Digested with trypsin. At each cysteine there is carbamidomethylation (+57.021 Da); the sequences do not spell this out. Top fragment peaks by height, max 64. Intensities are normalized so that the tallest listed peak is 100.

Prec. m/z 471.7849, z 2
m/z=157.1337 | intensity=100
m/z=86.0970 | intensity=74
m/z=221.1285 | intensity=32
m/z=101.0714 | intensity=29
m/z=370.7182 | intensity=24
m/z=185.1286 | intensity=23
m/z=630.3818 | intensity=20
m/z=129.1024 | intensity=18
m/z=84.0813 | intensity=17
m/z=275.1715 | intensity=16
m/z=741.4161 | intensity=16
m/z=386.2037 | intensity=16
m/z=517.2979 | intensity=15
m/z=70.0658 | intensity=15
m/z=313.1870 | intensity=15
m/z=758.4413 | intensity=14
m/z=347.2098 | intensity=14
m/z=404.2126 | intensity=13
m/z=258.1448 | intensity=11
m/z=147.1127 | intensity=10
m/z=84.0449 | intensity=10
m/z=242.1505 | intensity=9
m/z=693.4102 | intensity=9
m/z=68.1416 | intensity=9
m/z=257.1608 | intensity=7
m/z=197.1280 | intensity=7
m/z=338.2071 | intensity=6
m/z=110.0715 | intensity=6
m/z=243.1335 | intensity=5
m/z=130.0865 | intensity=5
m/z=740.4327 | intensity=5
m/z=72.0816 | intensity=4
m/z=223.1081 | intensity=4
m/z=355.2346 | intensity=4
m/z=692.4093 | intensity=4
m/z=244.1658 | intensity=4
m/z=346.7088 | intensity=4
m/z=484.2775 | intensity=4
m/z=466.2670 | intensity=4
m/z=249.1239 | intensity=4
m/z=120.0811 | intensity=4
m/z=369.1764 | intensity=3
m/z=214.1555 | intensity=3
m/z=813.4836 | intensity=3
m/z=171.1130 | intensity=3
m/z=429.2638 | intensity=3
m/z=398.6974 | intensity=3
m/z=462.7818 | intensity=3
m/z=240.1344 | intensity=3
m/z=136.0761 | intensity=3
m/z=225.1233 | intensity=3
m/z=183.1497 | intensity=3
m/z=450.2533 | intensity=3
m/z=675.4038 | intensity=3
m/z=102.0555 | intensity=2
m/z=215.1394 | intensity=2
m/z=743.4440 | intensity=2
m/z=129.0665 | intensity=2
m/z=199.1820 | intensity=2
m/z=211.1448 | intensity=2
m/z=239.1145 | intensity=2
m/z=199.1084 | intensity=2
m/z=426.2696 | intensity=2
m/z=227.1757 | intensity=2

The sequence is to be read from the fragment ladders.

Neutral precursor mass: 941.555 Da, from m/z 471.7849 at charge 2+.

Reading the y ions from the C-terminus, with water plus a proton (19.018) as the start:
y1 147.1127: +128.0949 = K
y2 275.1715: +128.0588 = Q
y3 404.2126: +129.0411 = E
y4 517.2979: +113.0853 = L/I
y5 630.3818: +113.0839 = L/I
y6 758.4413: +128.0595 = Q
What is left from the last y ion to MH+: 184.12 = a mass that would fit A + L/I

From the N-terminus, the b series, with one proton (1.007) as its origin:
b2 185.1286: +184.1213 = a mass that would fit A + L/I
b3 313.1870: +128.0584 = Q
b4 426.2696: +113.0826 = L/I

These singly charged ions give only part of the sequence: [184.1213 Da]QLLEQK. Read L as L or I.

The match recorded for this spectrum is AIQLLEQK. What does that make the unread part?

AI weighs 184.121, for the gap of 184.1213.
Calculated mass 941.555 Da; observed 941.555 Da.

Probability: 99%
Fragment annotation:
- y1+, 147.1127
- y2+, 275.1715
- y3+, 404.2126
- y4+, 517.2979
- y5+, 630.3818
- y6+, 758.4413
- b2+, 185.1286
- b3+, 313.1870
- b4+, 426.2696
- y1-H2O+, 129.1024
- y1-NH3+, 130.0865
- y2-H2O+, 257.1608
- y2-NH3+, 258.1448
- y3-H2O+, 386.2037
- y6-H2O+, 740.4327
- y6-NH3+, 741.4161
- y6-H2O++, 370.7182
- a2+, 157.1337
- p-H2O++, 462.7818
- internal LL-CO, 199.1820
- internal IQ-CO, 214.1555
- internal LE-CO, 215.1394
- internal LE-H2O, 225.1233
- internal LL, 227.1757
- internal IQ, 242.1505
- internal LE, 243.1335
- internal IQL, 355.2346
- internal QLLE, 484.2775
- imm. E-H2O, 84.0449
- imm. K-NH3, 84.0813
- imm. L/I, 86.0970
- imm. Q, 101.0714
- imm. E, 102.0555